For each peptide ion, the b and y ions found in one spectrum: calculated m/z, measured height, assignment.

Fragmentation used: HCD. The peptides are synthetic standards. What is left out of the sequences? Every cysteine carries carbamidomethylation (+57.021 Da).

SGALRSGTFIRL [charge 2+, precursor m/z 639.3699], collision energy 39
132.102 (rel. 9) y1
145.061 (rel. 57) b2
216.098 (rel. 100) b3
288.203 (rel. 20) y2
329.182 (rel. 11) b4
365.696 (rel. 2) b8++
401.287 (rel. 6) y3
439.230 (rel. 4) b9++
475.283 (rel. 7) y8++
485.283 (rel. 25) b5
531.825 (rel. 3) y9++
548.355 (rel. 10) y4
567.343 (rel. 3) y10++
572.315 (rel. 5) b6
573.823 (rel. 49) b11++
595.854 (rel. 3) y11++
629.337 (rel. 6) b7
649.403 (rel. 8) y5
706.425 (rel. 28) y6
730.384 (rel. 42) b8
793.457 (rel. 81) y7
877.453 (rel. 81) b9
990.537 (rel. 25) b10

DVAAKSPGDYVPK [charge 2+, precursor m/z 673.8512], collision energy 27
147.113 (rel. 6) y1
215.103 (rel. 12) b2
244.166 (rel. 100) y2
286.140 (rel. 24) b3
343.234 (rel. 4) y3
357.177 (rel. 19) b4
485.272 (rel. 6) b5
495.766 (rel. 7) y9++
502.738 (rel. 2) b10++
506.297 (rel. 12) y4
531.285 (rel. 7) y10++
566.803 (rel. 26) y11++
572.304 (rel. 15) b6
616.338 (rel. 12) y12++
775.398 (rel. 25) y7
841.405 (rel. 12) b9
862.430 (rel. 40) y8
990.525 (rel. 16) y9
1004.468 (rel. 10) b10
1061.563 (rel. 6) y10
1103.537 (rel. 39) b11
1132.600 (rel. 6) y11

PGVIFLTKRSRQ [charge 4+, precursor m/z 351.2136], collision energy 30
147.076 (rel. 3) y1
155.081 (rel. 33) b2
254.150 (rel. 71) b3
337.706 (rel. 10) y5++
338.215 (rel. 3) b9+++
367.234 (rel. 29) b4
388.230 (rel. 100) y6++
390.210 (rel. 5) y3
444.772 (rel. 88) y7++
514.302 (rel. 8) b5
518.307 (rel. 48) y8++
574.849 (rel. 28) y9++

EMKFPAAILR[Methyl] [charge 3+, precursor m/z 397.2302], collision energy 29
189.135 (rel. 30) y1
208.155 (rel. 7) y3++
302.219 (rel. 66) y2
327.719 (rel. 5) y6++
388.194 (rel. 1) b7++
389.185 (rel. 5) b3
415.303 (rel. 58) y3
486.340 (rel. 100) y4
536.254 (rel. 17) b4
557.377 (rel. 26) y5
654.430 (rel. 10) y6
704.344 (rel. 1) b6
801.498 (rel. 4) y7

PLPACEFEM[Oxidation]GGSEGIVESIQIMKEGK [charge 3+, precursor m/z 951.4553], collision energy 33
147.113 (rel. 45) y1
204.134 (rel. 35) y2
211.144 (rel. 77) b2
308.197 (rel. 17) b3
333.177 (rel. 52) y3
461.272 (rel. 75) y4
473.773 (rel. 22) y8++
539.265 (rel. 20) b5
592.312 (rel. 92) y5
668.307 (rel. 31) b6
705.396 (rel. 59) y6
815.376 (rel. 23) b7
824.435 (rel. 17) y15++
833.455 (rel. 60) y7
944.418 (rel. 25) b8
1033.571 (rel. 84) y9
1162.614 (rel. 100) y10
1205.497 (rel. 23) b11
1261.682 (rel. 88) y11
1292.529 (rel. 15) b12
1321.611 (rel. 25) y24++
1431.788 (rel. 16) y13
1478.593 (rel. 15) b14

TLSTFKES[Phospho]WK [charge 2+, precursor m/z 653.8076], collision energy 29
147.113 (rel. 26) y1
215.139 (rel. 100) b2
302.171 (rel. 15) b3
333.192 (rel. 15) y2
403.219 (rel. 4) b4
500.190 (rel. 4) y3
546.742 (rel. 38) y8++
603.284 (rel. 6) y9++
757.328 (rel. 9) y5
807.425 (rel. 15) b7
904.396 (rel. 18) y6
1005.444 (rel. 18) y7
1092.476 (rel. 76) y8

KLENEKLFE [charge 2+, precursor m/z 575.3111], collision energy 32
148.060 (rel. 26) y1
242.186 (rel. 15) b2
295.129 (rel. 100) y2
371.229 (rel. 16) b3
371.708 (rel. 2) b6++
390.200 (rel. 1) y6++
408.213 (rel. 5) y3
428.250 (rel. 19) b7++
485.272 (rel. 14) b4
501.785 (rel. 41) b8++
536.308 (rel. 15) y4
614.314 (rel. 48) b5
665.350 (rel. 7) y5
742.409 (rel. 40) b6
779.393 (rel. 14) y6
855.493 (rel. 42) b7
908.436 (rel. 33) y7
1002.562 (rel. 6) b8
1021.520 (rel. 26) y8

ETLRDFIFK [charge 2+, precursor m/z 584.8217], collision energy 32
147.113 (rel. 73) y1
231.098 (rel. 3) b2
294.181 (rel. 90) y2
308.158 (rel. 2) b5++
381.693 (rel. 5) b6++
407.265 (rel. 5) y3
438.235 (rel. 2) b7++
469.777 (rel. 2) y7++
500.283 (rel. 4) b4
520.300 (rel. 13) y8++
554.334 (rel. 12) y4
615.310 (rel. 25) b5
669.361 (rel. 3) y5
762.378 (rel. 53) b6
825.462 (rel. 2) y6
875.462 (rel. 100) b7
938.546 (rel. 4) y7
1022.531 (rel. 41) b8

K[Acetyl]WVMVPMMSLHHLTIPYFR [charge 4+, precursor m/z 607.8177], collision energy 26
291.655 (rel. 33) y4++
357.192 (rel. 15) b2
392.215 (rel. 7) b6++
456.261 (rel. 44) b3
523.793 (rel. 4) y8++
578.628 (rel. 16) b14+++
581.634 (rel. 88) y14+++
582.303 (rel. 91) y4
587.301 (rel. 58) b4
592.322 (rel. 14) y9++
686.369 (rel. 47) b5
692.380 (rel. 21) y11++
757.900 (rel. 71) y12++
796.435 (rel. 9) y6
823.421 (rel. 33) y13++
867.438 (rel. 5) b14++
871.947 (rel. 100) y14++
909.519 (rel. 8) y7
914.463 (rel. 6) b7
1046.578 (rel. 7) y8